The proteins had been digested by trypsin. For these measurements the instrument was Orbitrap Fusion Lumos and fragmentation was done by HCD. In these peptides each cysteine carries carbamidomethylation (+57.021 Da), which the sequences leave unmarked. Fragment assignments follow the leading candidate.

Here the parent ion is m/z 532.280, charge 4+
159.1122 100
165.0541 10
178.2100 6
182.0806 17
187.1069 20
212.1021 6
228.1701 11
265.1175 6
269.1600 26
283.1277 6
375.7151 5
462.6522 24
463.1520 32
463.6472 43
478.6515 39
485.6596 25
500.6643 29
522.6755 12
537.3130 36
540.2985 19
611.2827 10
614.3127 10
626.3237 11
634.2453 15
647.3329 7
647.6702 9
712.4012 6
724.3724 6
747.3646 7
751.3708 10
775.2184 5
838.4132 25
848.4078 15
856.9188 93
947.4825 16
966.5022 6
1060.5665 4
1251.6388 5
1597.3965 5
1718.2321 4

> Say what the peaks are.
159.1122 [a2]; 856.9188 [y15^2]; 838.4132 [y7]; 187.1069 [b2]; 540.2985 [y9^2]; 848.4078 [y15-NH3^2]; 634.2453 [PNSYGD internal]; 228.1701 [VK internal]; 626.3237 [y11^2]; 614.3127 [y16^3]; 751.3708 [y13^2]; 611.2827 [y5]; 647.6702 [y17^3+i]; 647.3329 [y17^3]; 212.1021 [PN internal]; 724.3724 [y6]; 966.5022 [y8]; 712.4012 [b7]; 1251.6388 [y11]

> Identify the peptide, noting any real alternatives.
1. SVVKPNSYGDIKNLADFMK: very high, 99%

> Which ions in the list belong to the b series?
b2 and b7.

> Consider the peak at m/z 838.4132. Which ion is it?
m/z 838.4132 corresponds to y7, i.e. the last 7 residues (NLADFMK), charge 1+.

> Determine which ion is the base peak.
m/z 159.1122 represents a2, namely the first 2 residues (SV), charge 1+, minus CO.

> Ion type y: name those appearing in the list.
y5, y6, y7, y8, y9, y11, y13, y15, y16 and y17.